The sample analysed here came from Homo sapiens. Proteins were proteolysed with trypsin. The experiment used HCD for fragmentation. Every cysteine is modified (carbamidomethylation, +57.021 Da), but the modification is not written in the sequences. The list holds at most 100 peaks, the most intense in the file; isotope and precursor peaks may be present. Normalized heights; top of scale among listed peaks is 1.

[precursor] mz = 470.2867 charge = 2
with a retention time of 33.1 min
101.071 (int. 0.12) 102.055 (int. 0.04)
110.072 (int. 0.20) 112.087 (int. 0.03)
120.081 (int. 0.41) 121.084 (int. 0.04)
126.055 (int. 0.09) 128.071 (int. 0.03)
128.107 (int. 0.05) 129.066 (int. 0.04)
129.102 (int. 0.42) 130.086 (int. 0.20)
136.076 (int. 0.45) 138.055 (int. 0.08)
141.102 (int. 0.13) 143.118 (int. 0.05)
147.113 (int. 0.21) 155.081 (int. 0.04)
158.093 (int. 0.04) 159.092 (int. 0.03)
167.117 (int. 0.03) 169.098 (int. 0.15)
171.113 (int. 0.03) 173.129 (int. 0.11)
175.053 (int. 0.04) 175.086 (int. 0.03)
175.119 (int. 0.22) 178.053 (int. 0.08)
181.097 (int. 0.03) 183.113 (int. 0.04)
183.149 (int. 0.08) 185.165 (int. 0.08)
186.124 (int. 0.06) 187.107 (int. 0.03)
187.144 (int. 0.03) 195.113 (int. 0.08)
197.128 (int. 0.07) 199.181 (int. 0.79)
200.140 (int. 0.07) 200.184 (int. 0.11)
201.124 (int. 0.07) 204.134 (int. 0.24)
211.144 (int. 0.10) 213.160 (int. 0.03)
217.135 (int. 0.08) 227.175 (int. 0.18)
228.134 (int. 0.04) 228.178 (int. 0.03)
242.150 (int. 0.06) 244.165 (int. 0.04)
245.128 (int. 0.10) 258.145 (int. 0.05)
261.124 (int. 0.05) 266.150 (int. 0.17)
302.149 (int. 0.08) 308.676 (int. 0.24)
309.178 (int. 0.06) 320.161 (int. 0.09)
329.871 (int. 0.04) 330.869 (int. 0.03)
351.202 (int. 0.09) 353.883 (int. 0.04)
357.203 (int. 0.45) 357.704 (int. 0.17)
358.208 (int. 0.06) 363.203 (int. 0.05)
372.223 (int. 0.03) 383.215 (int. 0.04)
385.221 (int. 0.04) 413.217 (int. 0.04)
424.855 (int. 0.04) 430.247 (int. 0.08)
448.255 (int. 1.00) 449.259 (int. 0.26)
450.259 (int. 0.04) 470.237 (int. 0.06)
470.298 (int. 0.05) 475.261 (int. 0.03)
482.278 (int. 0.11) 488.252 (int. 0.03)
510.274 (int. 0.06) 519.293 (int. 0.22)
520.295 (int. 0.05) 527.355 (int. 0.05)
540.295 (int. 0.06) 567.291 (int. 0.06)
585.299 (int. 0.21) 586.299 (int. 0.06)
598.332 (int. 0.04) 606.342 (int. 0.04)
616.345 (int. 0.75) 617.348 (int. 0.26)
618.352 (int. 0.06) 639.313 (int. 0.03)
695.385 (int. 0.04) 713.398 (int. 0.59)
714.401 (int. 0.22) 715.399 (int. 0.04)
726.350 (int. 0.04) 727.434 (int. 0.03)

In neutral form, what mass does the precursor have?
From (m/z − 1.00728) × 2 we get 938.559 Da.

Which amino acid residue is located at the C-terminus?
The residue is lysine (K).

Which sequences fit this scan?
IIPPAPFGK
Confidence: high

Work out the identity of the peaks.
m/z 120.081: immonium F
m/z 121.084: immonium F 13C
m/z 129.102: y1-H2O+
m/z 130.086: y1-NH3+
m/z 141.102: PA-CO internal
m/z 147.113: y1+
m/z 167.117: PP-CO internal
m/z 169.098: PA internal
m/z 183.149: IP-CO internal
m/z 186.124: y2-H2O+
m/z 187.107: y2-NH3+
m/z 195.113: PP internal
m/z 199.181: a2+
m/z 200.184: a2+ 13C
m/z 204.134: y2+
m/z 211.144: IP internal
m/z 217.135: PF-CO internal
m/z 227.175: b2+
m/z 228.178: b2+ 13C
m/z 245.128: PF internal
m/z 266.150: PPA internal
m/z 302.149: PFG internal
m/z 308.676: y6++
m/z 309.178: y6++ 13C
m/z 351.202: y3+
m/z 357.203: y7++
m/z 357.704: y7++ 13C
m/z 358.208: y7++ 13C2
m/z 363.203: PPAP internal
m/z 413.217: PAPF internal
m/z 430.247: y4-H2O+
m/z 448.255: y4+
m/z 449.259: y4+ 13C
m/z 450.259: y4+ 13C2
m/z 470.237: PAPFG internal
m/z 510.274: PPAPF internal
m/z 519.293: y5+
m/z 520.295: y5+ 13C
m/z 567.291: PPAPFG internal
m/z 616.345: y6+
m/z 617.348: y6+ 13C
m/z 618.352: y6+ 13C2
m/z 713.398: y7+
m/z 714.401: y7+ 13C
m/z 715.399: y7+ 13C2

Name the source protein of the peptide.
Uncharacterized protein C6orf163 (C6orf163, Q5TEZ5), residues 19 to 27.